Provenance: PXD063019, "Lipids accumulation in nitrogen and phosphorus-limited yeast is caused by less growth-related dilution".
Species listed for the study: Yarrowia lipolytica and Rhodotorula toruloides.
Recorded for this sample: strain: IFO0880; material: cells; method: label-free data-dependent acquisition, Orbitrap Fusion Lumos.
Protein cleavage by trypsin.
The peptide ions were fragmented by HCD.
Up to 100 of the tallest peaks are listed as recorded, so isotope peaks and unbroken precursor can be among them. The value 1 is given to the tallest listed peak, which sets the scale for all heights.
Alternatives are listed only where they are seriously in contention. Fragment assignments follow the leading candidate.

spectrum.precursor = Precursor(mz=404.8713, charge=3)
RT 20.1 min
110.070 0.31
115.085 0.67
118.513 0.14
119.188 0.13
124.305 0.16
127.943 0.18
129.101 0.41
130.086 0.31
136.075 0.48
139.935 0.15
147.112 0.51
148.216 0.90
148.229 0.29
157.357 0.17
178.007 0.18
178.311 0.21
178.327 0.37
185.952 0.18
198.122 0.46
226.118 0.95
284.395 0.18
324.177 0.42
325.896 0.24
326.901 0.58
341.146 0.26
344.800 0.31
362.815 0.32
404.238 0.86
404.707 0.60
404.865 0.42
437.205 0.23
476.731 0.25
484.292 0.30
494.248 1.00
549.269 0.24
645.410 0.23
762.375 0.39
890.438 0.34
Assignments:
  147.112 y1
  484.292 y4
  324.177 y5^2
  762.375 y6
  890.438 y7
  494.248 y8^2
  226.118 b2
  129.101 y1-18
  130.086 y1-17
  437.205 y7-17^2
  549.269 y9-18^2
  198.122 a2
  341.146 internal PQD
  110.070 immonium H
  136.075 immonium Y
Peptide candidates:
1) PQPQDYHSIK, 99%
Modified residues: none
Molecular formula: C54H81N15O17
Theoretical neutral mass: 1211.5935 Da
Error: -1.2 ppm
Intensity explained: 46%
Cleavages seen: 6 of 9
Peptide ends: one end was not made by the enzyme
Residues whose order the peaks leave open: P1-Q2, H7-I9